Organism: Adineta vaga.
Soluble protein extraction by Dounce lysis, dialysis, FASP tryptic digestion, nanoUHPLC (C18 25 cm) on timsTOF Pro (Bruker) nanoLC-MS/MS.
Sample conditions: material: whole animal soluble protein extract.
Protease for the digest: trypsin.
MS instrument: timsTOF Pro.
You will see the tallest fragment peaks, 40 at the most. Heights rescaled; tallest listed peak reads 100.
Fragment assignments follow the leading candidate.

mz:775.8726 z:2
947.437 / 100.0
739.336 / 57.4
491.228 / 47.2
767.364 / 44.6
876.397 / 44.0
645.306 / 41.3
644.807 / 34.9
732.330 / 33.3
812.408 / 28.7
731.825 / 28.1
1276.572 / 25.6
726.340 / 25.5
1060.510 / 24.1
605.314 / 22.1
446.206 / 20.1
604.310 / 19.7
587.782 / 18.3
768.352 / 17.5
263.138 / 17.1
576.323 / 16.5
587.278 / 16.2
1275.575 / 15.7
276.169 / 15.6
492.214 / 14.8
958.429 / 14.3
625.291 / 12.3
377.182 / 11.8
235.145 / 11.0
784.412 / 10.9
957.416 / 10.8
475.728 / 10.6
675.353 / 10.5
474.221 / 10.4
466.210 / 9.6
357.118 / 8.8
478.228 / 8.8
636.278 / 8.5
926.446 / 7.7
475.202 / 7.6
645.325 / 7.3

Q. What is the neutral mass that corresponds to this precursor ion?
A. 1549.731 Da, calculated as (m/z − 1.00728) × 2.

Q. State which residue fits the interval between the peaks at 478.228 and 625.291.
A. Spacing 147.063 -> phenylalanine (F), residue mass 147.068.

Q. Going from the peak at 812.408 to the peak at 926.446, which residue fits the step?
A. Gap 114.038: asparagine (N), residue mass 114.043.

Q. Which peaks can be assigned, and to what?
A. 276.17 (y(2) +TR), 478.23 (y(4) +SD), 625.29 (y(5) +F), 739.34 (y(6) +N), 876.40 (y(7) +H), 947.44 (y(8) +A), 474.22 (y(8)++), 1060.51 (y(9) +I), 587.78 (y(10)++ +N), 644.81 (y(11)++ +N), 726.34 (y(12)++ +Y), 263.14 (b(2) +VY), 377.18 (b(3) +N), 491.23 (b(4) +N), 604.31 (b(5) +I), 675.35 (b(6) +A), 812.41 (b(7) +H), 926.45 (b(8) +N), 1275.58 (b(11) +FSD), 587.28 (b(5)-NH3), 235.15 (a(2)), 784.41 (a(7)), 767.36 (p-NH3++), 645.31 (y(11)++ iso1)

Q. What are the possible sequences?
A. VYNNIAHNFSDTR
Estimated confidence: almost certain
Alternatives: none in contention

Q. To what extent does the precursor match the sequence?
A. The error is +2.1 ppm relative to the theoretical m/z of 775.8710.

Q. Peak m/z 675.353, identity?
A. The ion at m/z 675.353 is b(6), corresponding to the first 6 residues (VYNNIA), charge 1+.

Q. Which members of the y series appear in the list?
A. y2, y4, y5, y6, y7, y8, y9, y10, y11 and y12.